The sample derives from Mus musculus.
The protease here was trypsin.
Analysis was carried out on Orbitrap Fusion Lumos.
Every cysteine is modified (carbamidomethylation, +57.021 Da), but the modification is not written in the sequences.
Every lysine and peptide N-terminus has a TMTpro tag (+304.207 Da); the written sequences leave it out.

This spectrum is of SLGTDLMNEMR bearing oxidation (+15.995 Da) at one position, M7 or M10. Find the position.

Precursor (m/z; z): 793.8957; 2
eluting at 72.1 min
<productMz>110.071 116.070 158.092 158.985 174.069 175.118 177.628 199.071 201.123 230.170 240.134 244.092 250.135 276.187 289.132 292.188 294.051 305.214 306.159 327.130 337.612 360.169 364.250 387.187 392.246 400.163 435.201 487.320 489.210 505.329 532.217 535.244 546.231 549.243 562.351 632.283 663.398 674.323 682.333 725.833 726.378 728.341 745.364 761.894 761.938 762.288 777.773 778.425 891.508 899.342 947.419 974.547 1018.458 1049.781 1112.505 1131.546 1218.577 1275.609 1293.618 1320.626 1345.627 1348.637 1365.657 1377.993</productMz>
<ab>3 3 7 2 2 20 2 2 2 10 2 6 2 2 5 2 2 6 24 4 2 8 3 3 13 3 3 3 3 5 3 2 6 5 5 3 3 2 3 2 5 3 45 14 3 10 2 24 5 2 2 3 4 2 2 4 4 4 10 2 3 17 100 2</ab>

M7 bears the modification, and the peptide is SLGTDLM[Oxidation]NEMR. The site that agrees with y2 at 306.159, y3 at 435.201 and y4 at 549.243 is M7 and not M10.

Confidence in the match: 0.99
Annotated peaks:
| m/z | ion |
|---|---|
| 175.118 | y1 |
| 306.159 | y2 |
| 435.201 | y3 |
| 549.243 | y4 |
| 392.246 | b1 |
| 505.329 | b2 |
| 562.351 | b3 |
| 663.398 | b4 |
| 778.425 | b5 |
| 891.508 | b6 |
| 158.092 | y1-17 |
| 289.132 | y2-17 |
| 532.217 | y4-17 |
| 632.283 | y5-64 |
| 745.364 | y6-64 |
| 1018.458 | y9-64 |
| 1131.546 | y10-64 |
| 487.320 | b2-18 |
| 974.547 | b7-64 |
| 364.250 | a1 |
| 761.894 | prec-64^2 |
| 387.187 | int. LGTD |
| 305.214 | whole tag |